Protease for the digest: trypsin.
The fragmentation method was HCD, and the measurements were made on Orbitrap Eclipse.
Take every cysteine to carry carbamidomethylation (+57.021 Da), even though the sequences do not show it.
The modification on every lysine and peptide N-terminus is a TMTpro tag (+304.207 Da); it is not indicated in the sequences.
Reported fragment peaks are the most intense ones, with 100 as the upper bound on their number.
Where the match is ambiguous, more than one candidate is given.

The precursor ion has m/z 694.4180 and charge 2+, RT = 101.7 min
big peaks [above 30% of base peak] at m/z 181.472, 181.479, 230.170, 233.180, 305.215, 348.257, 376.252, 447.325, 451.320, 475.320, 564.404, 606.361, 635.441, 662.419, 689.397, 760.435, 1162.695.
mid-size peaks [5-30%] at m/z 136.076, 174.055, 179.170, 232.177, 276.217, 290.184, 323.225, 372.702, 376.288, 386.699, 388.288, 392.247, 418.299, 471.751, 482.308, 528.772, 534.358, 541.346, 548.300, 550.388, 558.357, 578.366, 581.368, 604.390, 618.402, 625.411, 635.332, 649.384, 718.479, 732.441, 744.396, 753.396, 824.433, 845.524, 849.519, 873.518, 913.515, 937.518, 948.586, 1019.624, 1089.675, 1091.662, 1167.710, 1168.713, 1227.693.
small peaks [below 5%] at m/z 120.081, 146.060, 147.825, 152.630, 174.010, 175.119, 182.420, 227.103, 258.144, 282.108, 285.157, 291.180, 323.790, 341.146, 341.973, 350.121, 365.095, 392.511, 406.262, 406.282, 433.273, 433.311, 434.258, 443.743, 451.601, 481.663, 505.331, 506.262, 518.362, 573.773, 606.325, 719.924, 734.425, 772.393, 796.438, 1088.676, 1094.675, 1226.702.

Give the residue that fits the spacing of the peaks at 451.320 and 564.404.
Here the gap is 113.084, a match for leucine or isoleucine (L/I) with its residue mass of 113.084.

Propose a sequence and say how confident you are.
{"AVMM[Oxidation]AIK": "99%"}

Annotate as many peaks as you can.
cleaved tag 305.215 | a1 348.257 | int(MM[Oxidation]A) 350.121 | b1 376.252 | y1-18 433.311 | a2 447.325 | y1 451.320 | b2 475.320 | y2 564.404 | a3 578.366 | b3 606.361 | y3 635.441 | precursor-64^2+ 662.419 | b4-64 689.397 | y4-64 718.479 | b4 753.396 | b5-64 760.435 | a5 796.438 | b5 824.433 | y5-64 849.519 | b6-64 873.518 | y5 913.515 | b6 937.518 | y6-64 948.586

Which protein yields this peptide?
Isoleucine--tRNA ligase, cytoplasmic (Iars1, Q8BU30, Mus musculus), residues 911 to 917.

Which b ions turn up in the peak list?
b1, b2, b3, b4, b5 and b6.